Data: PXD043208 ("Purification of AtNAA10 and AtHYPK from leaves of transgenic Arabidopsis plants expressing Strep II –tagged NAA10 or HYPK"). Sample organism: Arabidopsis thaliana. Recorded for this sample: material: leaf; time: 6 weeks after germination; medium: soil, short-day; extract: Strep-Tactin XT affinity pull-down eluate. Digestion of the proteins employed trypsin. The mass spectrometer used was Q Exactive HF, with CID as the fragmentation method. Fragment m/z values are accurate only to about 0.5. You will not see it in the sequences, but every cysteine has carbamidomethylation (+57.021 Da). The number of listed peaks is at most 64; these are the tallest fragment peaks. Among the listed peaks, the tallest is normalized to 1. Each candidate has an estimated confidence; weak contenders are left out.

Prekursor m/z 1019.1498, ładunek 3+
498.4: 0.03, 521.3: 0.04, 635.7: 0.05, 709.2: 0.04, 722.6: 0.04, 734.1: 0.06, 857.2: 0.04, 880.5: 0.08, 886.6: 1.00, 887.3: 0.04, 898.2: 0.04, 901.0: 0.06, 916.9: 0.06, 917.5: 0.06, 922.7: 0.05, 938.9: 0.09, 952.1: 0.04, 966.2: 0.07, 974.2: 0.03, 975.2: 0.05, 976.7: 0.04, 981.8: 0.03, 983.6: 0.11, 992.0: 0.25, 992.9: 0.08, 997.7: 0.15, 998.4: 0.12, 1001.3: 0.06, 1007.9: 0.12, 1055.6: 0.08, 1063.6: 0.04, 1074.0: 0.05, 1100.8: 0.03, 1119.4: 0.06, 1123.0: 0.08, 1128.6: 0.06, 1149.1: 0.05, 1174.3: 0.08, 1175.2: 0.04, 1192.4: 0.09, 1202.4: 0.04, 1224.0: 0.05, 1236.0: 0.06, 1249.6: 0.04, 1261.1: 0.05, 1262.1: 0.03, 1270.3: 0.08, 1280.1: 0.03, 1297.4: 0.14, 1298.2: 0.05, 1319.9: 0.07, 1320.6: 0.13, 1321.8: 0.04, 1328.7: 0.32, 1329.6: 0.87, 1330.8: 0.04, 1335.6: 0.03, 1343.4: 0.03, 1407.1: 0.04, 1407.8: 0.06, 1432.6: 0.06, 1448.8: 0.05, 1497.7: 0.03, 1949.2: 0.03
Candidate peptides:
  ELGVPIVM(ox)HDYLTGGFTAN(deam)TSLSHYCR, toss-up, 55%
  ELGVPIVM(ox)HDYLTGGFTANTSLSHYCR as its M+1 isotope, long shot, 5%
  anything else, toss-up, 40%
Either deamidation, or the instrument picked a heavier isotope.
Neutral mass: 3054.428 Da
Fragment assignments under the best match: 498.4 [y3] | 880.5 [y23-H2O+++] | 886.6 [y23+++] | 938.9 [y25+++] | 975.2 [y17++] | 1007.9 [b19-H2O++] | 1174.3 [y20++] | 1192.4 [y10-NH3] | 1224.0 [y21++] | 1329.6 [y23++] | 1407.1 [y25++] | 1497.7 [y13-NH3]